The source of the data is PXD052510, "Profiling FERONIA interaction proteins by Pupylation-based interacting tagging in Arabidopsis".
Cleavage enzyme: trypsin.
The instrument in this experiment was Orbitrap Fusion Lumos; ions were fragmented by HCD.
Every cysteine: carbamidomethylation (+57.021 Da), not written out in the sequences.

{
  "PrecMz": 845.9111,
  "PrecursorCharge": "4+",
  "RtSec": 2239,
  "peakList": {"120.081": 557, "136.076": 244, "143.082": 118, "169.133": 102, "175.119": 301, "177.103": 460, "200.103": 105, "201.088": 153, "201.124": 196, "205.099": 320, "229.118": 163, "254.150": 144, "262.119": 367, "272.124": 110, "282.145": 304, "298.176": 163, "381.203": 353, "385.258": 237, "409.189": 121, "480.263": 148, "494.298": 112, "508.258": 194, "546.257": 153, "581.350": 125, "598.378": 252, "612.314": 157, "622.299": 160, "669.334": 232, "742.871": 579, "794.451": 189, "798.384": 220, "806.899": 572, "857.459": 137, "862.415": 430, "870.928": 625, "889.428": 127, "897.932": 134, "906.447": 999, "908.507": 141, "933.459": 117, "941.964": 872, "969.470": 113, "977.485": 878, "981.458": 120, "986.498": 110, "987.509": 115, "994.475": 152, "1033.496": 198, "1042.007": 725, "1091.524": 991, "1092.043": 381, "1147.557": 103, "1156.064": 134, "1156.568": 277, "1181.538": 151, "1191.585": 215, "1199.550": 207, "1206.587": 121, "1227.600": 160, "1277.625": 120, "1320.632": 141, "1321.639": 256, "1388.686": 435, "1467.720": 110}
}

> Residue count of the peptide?
31 residues in total.

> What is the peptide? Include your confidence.
* GFGFVTMSTAAEVEAAAQQFNGYEFEGRPLR: 0.99

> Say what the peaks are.
906.447,y15(2+)
977.485,y17(2+)
941.964,y16(2+)
1042.007,y18(2+)
870.928,y14(2+)
742.871,y12(2+)
806.899,y13(2+)
120.081,immonium F
177.103,a2
862.415,y14-17(2+)
262.119,b3
205.099,b2
175.119,y1
1156.568,y20(2+) 13C
598.378,y5
136.076,immonium Y
385.258,y3
669.334,y11(2+)
798.384,y13-17(2+)
1191.585,y21(2+)
1199.550,b12
1033.496,y18-17(2+)
201.124,int(VT)
508.258,b5
229.118,int(EV)
612.314,y10(2+)
201.088,int(AE)
1181.538,b12-18
480.263,a5
1320.632,y11-17
857.459,y7-17
1156.064,y20(2+)
897.932,y15-17(2+)
581.350,y5-17
1206.587,y10-17
409.189,b4
981.458,b10-18
1277.625,y23(2+)
143.082,int(AA)
933.459,y16-17(2+)
987.509,y8-17 13C
986.498,y8-17
272.124,int(AAE)
1467.720,y12-17
200.103,int(AQ)
1147.557,y20-17(2+)